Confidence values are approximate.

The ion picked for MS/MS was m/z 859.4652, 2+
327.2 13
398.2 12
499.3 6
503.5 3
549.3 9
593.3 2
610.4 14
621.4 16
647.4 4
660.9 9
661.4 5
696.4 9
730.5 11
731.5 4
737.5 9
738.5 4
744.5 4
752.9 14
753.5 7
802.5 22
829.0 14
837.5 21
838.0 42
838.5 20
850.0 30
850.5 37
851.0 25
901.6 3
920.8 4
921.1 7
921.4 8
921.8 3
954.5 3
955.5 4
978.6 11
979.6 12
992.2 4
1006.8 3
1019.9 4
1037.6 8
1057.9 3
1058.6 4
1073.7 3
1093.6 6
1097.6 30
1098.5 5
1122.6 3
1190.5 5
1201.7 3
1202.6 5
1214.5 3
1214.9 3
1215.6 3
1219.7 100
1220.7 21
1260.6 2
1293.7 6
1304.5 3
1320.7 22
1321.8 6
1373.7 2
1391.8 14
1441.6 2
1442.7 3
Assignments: 327.2 b3, 398.2 b4, 499.3 b5, 503.5 y4, 610.4 y11^2, 660.9 y12^2, 696.4 y13^2, 737.5 y6, 738.5 y6 M+1, 752.9 y14^2, 802.5 y15^2, 850.5 precursor-H2O^2, 921.4 y8, 1122.6 y10, 1201.7 y11-H2O, 1202.6 y11-NH3, 1215.6 b12, 1219.7 y11, 1220.7 y11 M+1, 1320.7 y12, 1321.8 y12 M+1, 1373.7 y13-H2O, 1391.8 y13
First choice: [Carbamyl]-AVLATPSNLASFAERK, 90%
Modified residues: carbamylation on the N-terminus; Mass error: -0.0 ppm; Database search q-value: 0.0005; Taxon: Acidithiobacillus caldus; Order taken from the database: S7-N8, L9-A10, S11-F12, A13-K16

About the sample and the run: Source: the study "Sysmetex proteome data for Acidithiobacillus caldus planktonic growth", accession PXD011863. Origin (species): Acidithiobacillus caldus. The sample: material: planktonic cells. Peptides were produced with trypsin as the protease. Acquisition was done on LTQ Orbitrap Elite. Fragment m/z values are accurate only to about 0.5.